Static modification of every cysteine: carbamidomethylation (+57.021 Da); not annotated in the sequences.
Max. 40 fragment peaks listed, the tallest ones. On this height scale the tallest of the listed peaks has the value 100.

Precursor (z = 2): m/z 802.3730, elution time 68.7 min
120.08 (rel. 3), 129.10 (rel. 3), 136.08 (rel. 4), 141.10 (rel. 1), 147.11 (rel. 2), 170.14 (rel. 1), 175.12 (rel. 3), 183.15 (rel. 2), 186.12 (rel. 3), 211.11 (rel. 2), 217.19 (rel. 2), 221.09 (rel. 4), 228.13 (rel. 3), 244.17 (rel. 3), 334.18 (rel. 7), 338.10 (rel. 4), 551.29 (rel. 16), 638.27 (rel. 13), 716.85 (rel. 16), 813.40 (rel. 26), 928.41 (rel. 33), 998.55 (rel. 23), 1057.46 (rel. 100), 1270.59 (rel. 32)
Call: YGLNVEDFDFSAAR
Estimated probability: 0.99
Modified residues: none | Molecular formula: C72H102N18O24 | Calculated monoisotopic mass: 1602.7314 Da | Precursor error: +0.0 ppm | Explained intensity: 75% | Bonds covered: 7 of 13 | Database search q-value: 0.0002 | From protein: NADP-dependent oxidoreductase domain-containing protein (CHLRE_14g630400v5, A0A2K3CYM5) | Protein positions: 96-109 | Protein's organism: Chlamydomonas reinhardtii | Observed mass: 1602.731 Da | Residues the ladder does not order: Y1-G2, N4-V5, F8-D9, F10-A13
Fragment annotation: y9 at 1057.46, y8 at 928.41, y11 at 1270.59, y7 at 813.40, y5 at 551.29, b3 at 334.18, Imm-Y at 136.08, b2 at 221.09, y1 at 175.12, Imm-F at 120.08, internal LN at 228.13

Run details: The biological material was derived from Chlamydomonas reinhardtii. Recorded for this sample: material: cells, membrane-enriched pellet; treatment: UV-B; time: 16 h; medium: High Salt Medium. Cleaved with trypsin. Acquisition instrument: Q Exactive HF.